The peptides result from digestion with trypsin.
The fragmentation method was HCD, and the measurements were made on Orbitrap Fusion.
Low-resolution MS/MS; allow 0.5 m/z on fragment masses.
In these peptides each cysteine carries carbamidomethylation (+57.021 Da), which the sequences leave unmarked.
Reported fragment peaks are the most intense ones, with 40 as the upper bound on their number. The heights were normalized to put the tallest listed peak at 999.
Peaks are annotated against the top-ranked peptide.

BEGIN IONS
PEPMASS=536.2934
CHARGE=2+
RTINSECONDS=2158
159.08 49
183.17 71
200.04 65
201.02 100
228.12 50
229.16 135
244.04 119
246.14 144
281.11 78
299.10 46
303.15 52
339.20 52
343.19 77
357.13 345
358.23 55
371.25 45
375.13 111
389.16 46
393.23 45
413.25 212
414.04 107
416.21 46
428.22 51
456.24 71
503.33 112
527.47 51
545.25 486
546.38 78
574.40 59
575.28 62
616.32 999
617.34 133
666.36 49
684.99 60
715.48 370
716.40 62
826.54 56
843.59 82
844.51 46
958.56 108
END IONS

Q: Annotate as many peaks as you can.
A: y2 246.14; y3 375.13; y5 545.25; y6 616.32; y7 715.48; y8 843.59; y9 958.56; b2 229.16; b3 357.13; b4 456.24; y2-H2O 228.12; y8-H2O++ 413.25; b3-H2O 339.20; a2 201.02; a4 428.22; y5 isotope 546.38; y6 isotope 617.34; y7 isotope 716.40; y8 isotope 844.51

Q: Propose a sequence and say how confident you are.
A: IDQVAGIEAR [very high, 99%]

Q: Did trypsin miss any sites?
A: No missed sites.